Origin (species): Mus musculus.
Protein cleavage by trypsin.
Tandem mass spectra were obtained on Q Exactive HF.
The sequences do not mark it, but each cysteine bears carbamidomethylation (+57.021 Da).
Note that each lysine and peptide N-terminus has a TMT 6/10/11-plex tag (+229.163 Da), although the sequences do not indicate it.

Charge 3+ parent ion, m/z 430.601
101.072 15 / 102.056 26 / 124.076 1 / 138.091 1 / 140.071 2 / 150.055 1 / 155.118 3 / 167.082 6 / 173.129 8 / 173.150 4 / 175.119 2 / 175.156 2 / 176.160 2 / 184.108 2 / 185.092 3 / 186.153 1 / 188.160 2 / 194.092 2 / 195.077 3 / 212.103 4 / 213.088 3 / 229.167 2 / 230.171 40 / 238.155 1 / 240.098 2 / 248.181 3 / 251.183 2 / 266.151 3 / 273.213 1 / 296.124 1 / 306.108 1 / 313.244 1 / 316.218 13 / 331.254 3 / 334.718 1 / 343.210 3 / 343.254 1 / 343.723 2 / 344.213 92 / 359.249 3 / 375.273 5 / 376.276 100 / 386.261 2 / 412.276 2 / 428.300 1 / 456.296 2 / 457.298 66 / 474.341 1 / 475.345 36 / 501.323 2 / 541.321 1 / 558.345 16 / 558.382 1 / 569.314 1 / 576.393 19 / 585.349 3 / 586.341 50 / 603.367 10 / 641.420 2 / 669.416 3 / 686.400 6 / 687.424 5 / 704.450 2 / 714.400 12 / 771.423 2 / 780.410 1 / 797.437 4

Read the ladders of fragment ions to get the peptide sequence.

Taking the precursor at m/z 430.601 with its charge of 3+, we get a neutral mass of 1288.781 Da.

y ions, from the C-terminus, starting at water plus a proton (19.018):
y1 376.276: +357.258 = K(+229.16)
y2 475.345: +99.069 = V
y3 576.393: +101.048 = T
y4 704.450: +128.057 = Q
From the last y ion up to MH+: 585.34 = a gap, left open

The b series goes from the N-terminus, and its starting value is a proton (1.007):
b1 344.213: +343.206 = N with the terminal +229.16
b2 457.298: +113.085 = L/I
b3 586.341: +129.043 = E
b4 714.400: +128.059 = Q
MH+ less water exceeds the last b ion by 557.38, corresponding to a gap, left open

The match is NLEQTVK (calculated mass 1288.776 Da). The steps do not tell L from I, so the letters chosen there are not shown by the ladders.

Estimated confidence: confident, 99%
Marked peaks: 101.072 Q immonium, 102.056 E immonium, 230.171 cleaved tag, 316.218 a1, 343.723 y4-H2O++, 344.213 b1, 359.249 y1-NH3, 376.276 y1, 457.298 b2, 475.345 y2, 558.345 a3, 558.382 y3-H2O, 569.314 b3-NH3, 576.393 y3, 586.341 b3, 686.400 a4, 687.424 y4-NH3, 704.450 y4, 714.400 b4, 797.437 b5-H2O